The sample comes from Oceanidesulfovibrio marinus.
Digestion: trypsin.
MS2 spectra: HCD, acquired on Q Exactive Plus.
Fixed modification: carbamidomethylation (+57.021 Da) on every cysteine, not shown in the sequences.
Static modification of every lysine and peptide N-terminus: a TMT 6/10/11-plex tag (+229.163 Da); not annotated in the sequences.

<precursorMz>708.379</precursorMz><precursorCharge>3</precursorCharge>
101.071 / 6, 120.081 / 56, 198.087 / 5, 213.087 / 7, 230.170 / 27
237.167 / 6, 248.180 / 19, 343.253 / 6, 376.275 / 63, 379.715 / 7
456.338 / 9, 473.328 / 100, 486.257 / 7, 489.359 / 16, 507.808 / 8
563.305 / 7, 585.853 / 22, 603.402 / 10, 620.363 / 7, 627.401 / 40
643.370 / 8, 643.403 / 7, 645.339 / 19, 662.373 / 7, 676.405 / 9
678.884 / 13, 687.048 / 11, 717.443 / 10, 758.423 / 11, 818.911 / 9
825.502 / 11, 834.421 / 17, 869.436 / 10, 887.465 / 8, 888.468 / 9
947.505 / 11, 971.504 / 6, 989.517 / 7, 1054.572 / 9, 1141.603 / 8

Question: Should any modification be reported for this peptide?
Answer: Yes: oxidation on M14.

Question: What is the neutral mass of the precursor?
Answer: The calculation (m/z − 1.00728) × 3 returns 2122.115 Da.

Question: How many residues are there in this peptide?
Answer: The peptide is 16 residues long.

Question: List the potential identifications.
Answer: LLGNPTGGDSFQSM[Oxidation]PK (confidence 0.99)

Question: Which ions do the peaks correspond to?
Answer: 101.071 imm(Q), 120.081 imm(F), 230.170 cleaved tag, 237.167 y2 2+, 343.253 b1, 376.275 y1, 456.338 b2, 473.328 y2, 620.363 y3, 627.401 b4, 687.048 precursor-CH4SO 3+, 825.502 b6, 1054.572 b9, 1141.603 b10

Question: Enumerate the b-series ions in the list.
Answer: b1, b2, b4, b6, b9 and b10.

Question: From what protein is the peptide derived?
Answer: Trypsin-like peptidase domain-containing protein (DQK91_21055, A0A6P1ZCA3), residues 213 to 228.

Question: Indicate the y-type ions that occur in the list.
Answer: y1, y2 and y3.